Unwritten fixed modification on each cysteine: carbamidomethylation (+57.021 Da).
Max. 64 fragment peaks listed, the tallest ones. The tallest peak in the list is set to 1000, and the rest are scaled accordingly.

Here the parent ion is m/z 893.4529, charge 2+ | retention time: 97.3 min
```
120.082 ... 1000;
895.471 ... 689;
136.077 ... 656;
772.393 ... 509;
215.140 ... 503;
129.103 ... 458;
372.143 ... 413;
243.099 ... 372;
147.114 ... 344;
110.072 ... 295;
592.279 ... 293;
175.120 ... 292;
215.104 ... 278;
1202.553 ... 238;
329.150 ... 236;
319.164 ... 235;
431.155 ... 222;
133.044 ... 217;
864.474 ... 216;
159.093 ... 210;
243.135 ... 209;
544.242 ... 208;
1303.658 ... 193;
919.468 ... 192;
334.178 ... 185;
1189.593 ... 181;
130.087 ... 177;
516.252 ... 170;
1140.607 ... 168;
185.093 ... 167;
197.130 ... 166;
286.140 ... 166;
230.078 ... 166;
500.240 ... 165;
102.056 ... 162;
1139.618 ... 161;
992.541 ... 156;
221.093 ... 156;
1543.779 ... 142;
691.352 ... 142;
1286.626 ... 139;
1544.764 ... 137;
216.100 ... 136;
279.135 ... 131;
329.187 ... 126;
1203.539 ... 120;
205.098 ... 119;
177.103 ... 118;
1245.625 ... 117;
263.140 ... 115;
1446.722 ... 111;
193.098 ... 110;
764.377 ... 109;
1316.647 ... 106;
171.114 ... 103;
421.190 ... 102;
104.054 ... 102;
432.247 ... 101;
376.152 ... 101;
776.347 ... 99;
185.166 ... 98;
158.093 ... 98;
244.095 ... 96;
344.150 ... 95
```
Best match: ELPSGYFQGPFRPYK [strong]
Molecular formula: C86H120N20O22
Matched intensity: 35%
Bond coverage: 6 of 14
From protein: Dolichyl-phosphate-mannose--protein mannosyltransferase 5 (PMT5, Q5ACU3)
Order taken from the database: E1-L2, S4-Y6, G9-Y14
Explained peaks: a(1) = 102.056 | immonium F = 120.082 | y(1)-H2O = 129.103 | y(1)-NH3 = 130.087 | immonium Y = 136.077 | y(1) = 147.114 | a(2) = 215.140 | b(2) = 243.135 | y(13)²⁺ = 772.393 | y(7) = 864.474 | y(8) = 992.541 | y(9) = 1139.618 | y(12) = 1446.722 | y(13) = 1543.779

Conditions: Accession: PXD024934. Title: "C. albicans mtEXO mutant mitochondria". Species of origin: Candida albicans. The study examines how loss of the main mitochondrial RNA-degrading complex (mtEXO) changes the mitochondrial proteome of Candida albicans. Proteins from mitochondria isolated from mutant and control strains were compared by LC-MS/MS. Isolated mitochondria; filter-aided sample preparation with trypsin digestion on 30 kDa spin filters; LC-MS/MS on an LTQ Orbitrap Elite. The sample: material: isolated mitochondria; extract: FASP trypsin digest. Enzyme used for proteolysis: trypsin. Spectra were recorded on LTQ Orbitrap Elite using HCD fragmentation.